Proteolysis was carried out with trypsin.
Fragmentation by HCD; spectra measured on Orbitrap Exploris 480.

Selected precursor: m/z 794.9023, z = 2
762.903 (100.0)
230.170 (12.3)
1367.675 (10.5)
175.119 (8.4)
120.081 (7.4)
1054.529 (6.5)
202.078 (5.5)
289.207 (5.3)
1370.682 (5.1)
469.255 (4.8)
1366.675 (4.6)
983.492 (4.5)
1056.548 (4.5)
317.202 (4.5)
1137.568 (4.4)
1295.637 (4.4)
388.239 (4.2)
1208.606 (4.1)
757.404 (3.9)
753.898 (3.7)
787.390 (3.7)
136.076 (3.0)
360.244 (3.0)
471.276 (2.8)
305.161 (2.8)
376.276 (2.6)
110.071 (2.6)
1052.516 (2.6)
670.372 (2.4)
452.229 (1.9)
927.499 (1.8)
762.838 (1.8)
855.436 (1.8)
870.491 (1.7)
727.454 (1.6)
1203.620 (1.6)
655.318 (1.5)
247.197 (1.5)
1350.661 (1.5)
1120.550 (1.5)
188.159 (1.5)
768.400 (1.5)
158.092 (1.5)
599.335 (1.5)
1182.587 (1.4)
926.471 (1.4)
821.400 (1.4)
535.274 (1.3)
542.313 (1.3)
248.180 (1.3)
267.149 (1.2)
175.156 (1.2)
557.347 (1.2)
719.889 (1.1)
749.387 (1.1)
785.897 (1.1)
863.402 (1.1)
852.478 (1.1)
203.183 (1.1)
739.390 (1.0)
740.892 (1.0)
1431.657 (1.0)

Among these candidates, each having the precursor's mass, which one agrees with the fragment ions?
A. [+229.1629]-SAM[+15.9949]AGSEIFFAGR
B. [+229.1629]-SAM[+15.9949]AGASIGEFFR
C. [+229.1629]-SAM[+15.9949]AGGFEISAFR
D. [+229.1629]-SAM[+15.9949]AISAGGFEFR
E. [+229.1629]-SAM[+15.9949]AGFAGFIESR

Candidate B, [+229.1629]-SAM[+15.9949]AGASIGEFFR.

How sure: very strong
What each peak is:
175.119 y1 +R
469.255 y3 +FF
655.318 y5 +GE
768.400 y6 +I
855.436 y7 +S
926.471 y8 +A
983.492 y9 +G
1054.529 y10 +A
317.202 b1 +[+229.1629]-S
388.239 b2 +A
535.274 b3 +M[+15.9949]
821.400 b7
1120.550 b10 +IGE
158.092 y1-NH3
305.161 y2-NH3
452.229 y3-NH3
1137.568 y11-CH4SO
1208.606 y12-CH4SO
471.276 b3-CH4SO
542.313 b4-CH4SO
599.335 b5-CH4SO
670.372 b6-CH4SO
757.404 b7-CH4SO
870.491 b8-CH4SO
1056.548 b10-CH4SO
1203.620 b11-CH4SO
289.207 a1
360.244 a2
762.903 p-CH4SO++
785.897 p-H2O++
120.081 immonium F
230.170 whole tag